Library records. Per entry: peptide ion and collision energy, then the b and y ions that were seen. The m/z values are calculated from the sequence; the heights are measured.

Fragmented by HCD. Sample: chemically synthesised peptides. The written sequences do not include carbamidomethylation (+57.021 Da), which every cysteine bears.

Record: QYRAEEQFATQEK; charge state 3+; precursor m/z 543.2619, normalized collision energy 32
[147.1128, 19] y1+
[253.1345, 2] y4++
[276.1554, 25] y2+
[288.6530, 2] y5++
[292.1292, 2] b2+
[324.6586, 1] b5++
[362.1872, 4] y6++
[389.1799, 13] b6++
[404.2140, 14] y3+
[448.2303, 5] b3+
[453.2092, 9] b7++
[505.2617, 67] y4+
[519.2674, 3] b4+
[526.7434, 3] b8++
[576.2988, 100] y5+
[612.7858, 2] b10++
[648.3100, 14] b5+
[668.8282, 8] y11++
[723.3672, 70] y6+
[741.3364, 5] b12++
[750.3599, 11] y12++
[777.3526, 47] b6+
[851.4258, 6] y7+
[905.4112, 29] b7+
[980.4683, 2] y8+
[1052.4796, 1] b8+

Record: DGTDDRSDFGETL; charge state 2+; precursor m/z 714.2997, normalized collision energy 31
[132.1019, 20] y1+
[173.0557, 4] b2+
[233.1496, 100] y2+
[274.1034, 6] b3+
[389.1303, 2] b4+
[505.1965, 2] b9++
[533.7072, 6] b10++
[598.2285, 6] b11++
[648.7524, 8] b12++
[660.2584, 5] b6+
[747.2904, 6] b7+
[862.3173, 26] b8+
[924.4421, 1] y8+
[1009.3857, 22] b9+
[1039.4691, 2] y9+
[1066.4072, 25] b10+
[1154.4960, 4] y10+
[1195.4498, 64] b11+
[1296.4974, 6] b12+

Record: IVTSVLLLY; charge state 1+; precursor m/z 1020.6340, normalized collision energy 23
[295.1652, 2] y2+
[314.2074, 1] b3+
[401.2395, 6] b4+
[500.3079, 22] b5+
[521.3334, 4] y4+
[613.3920, 61] b6+
[707.4338, 1] y6+
[726.4760, 100] b7+
[808.4815, 2] y7+
[839.5601, 63] b8+

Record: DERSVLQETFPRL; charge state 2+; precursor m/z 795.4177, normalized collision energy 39
[132.1019, 5] y1+
[245.0768, 32] b2+
[288.2030, 4] y2+
[350.6848, 3] b6++
[385.2558, 38] y3+
[401.1779, 25] b3+
[414.7141, 5] b7++
[479.2354, 4] b8++
[488.2100, 12] b4+
[502.2822, 2] y8++
[532.3242, 17] y4+
[587.2784, 17] b5+
[633.3719, 40] y5+
[673.3830, 23] y11++
[700.3624, 23] b6+
[729.8704, 11] b12++
[737.9042, 100] y12++
[762.4145, 21] y6+
[828.4210, 20] b7+
[890.4730, 51] y7+
[957.4636, 23] b8+
[1003.5571, 36] y8+
[1058.5112, 18] b9+
[1102.6255, 11] y9+
[1189.6576, 27] y10+
[1205.5797, 9] b10+

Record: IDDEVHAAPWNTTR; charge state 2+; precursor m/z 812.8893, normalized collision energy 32
[175.1190, 9] y1+
[229.1183, 6] b2+
[276.1666, 3] y2+
[344.1452, 23] b3+
[377.2143, 4] y3+
[473.1878, 23] b4+
[491.2572, 4] y4+
[527.2649, 47] y9++
[572.2562, 3] b5+
[576.7991, 4] y10++
[641.3204, 4] y11++
[698.8339, 10] y12++
[709.3151, 21] b6+
[756.3473, 8] y13++
[774.3893, 87] y6+
[780.3522, 24] b7+
[845.4265, 84] y7+
[851.3893, 19] b8+
[916.4636, 100] y8+
[1053.5225, 68] y9+
[1152.5908, 10] y10+

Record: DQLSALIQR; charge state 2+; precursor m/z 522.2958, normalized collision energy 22
[175.1190, 5] y1+
[244.0928, 100] b2+
[303.1775, 12] y2+
[357.1768, 33] b3+
[400.7531, 3] y7++
[416.2616, 17] y3+
[444.2089, 10] b4+
[464.7823, 2] y8++
[515.2460, 3] b5+
[529.3456, 19] y4+
[600.3828, 24] y5+
[628.3301, 7] b6+
[687.4148, 80] y6+
[741.4141, 3] b7+
[800.4988, 63] y7+
[869.4727, 1] b8+

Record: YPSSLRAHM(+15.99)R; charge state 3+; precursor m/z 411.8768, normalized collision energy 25
[261.1234, 3] b2+
[443.7374, 6] y7++
[487.2534, 51] y8++
[535.7798, 100] y9++

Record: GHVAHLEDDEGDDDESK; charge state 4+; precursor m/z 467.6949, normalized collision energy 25
[147.1128, 6] y1+
[195.0876, 10] b2+
[234.1448, 14] y2+
[294.1561, 4] b3+
[297.1243, 4] y5++
[354.6378, 4] y6++
[363.1874, 10] y3+
[368.4966, 1] b10+++
[372.6930, 6] b7++
[383.1485, 3] y7++
[430.2065, 11] b8++
[478.2144, 19] y4+
[487.7200, 100] b9++
[502.2521, 4] b5+
[552.2413, 29] b10++
[580.7520, 25] b11++
[593.2413, 41] y5+
[615.3362, 2] b6+
[638.2654, 12] b12++
[695.7789, 2] b13++
[708.2682, 17] y6+
[744.3787, 4] b7+
[765.2897, 14] y7+
[859.4057, 2] b8+
[974.4326, 4] b9+

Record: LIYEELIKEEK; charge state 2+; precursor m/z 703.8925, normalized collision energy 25
[147.1128, 10] y1+
[227.1754, 42] b2+
[276.1554, 19] y2+
[390.2387, 8] b3+
[405.1980, 9] y3+
[444.7555, 1] y7++
[509.2768, 2] y8++
[519.2813, 5] b4+
[533.2930, 18] y4+
[590.8084, 100] y9++
[646.3770, 14] y5+
[647.3505, 19] y10++
[648.3239, 10] b5+
[759.4611, 14] y6+
[761.4080, 14] b6+
[874.4921, 7] b7+
[888.5037, 19] y7+
[1002.5870, 1] b8+
[1017.5463, 25] y8+
[1131.6296, 14] b9+
[1180.6096, 82] y9+
[1260.6722, 8] b10+
[1293.6936, 2] y10+